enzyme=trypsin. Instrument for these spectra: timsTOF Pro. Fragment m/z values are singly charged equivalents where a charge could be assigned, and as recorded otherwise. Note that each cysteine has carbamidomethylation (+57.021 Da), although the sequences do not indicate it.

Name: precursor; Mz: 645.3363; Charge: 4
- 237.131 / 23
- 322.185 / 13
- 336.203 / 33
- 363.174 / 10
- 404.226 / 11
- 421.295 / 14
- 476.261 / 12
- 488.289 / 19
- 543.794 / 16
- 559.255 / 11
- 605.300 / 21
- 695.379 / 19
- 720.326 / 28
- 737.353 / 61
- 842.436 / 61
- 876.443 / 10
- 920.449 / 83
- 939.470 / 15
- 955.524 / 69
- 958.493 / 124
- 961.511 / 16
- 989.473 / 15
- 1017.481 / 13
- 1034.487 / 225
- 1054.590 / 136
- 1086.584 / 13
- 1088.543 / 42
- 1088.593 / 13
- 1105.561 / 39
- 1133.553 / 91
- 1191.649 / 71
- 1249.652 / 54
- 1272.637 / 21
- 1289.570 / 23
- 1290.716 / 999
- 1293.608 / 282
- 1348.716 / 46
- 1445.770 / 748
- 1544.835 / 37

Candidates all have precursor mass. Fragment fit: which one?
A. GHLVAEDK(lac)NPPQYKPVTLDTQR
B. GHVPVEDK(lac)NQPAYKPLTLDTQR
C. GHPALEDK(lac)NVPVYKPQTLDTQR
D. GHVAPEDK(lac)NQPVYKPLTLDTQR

C. Matches among the b and y ions: 4 for A, 1 for B, 15 for C and 1 for D.

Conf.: 90%
Fragment assignments: 363.174 -> b4, 404.226 -> y3, 476.261 -> b5, 543.794 -> y9^2+, 605.300 -> b6, 720.326 -> b7, 920.449 -> b8, 958.493 -> y8, 1034.487 -> b9, 1086.584 -> y9, 1105.561 -> a10, 1133.553 -> b10, 1249.652 -> y10, 1348.716 -> y11, 1445.770 -> y12, 1544.835 -> y13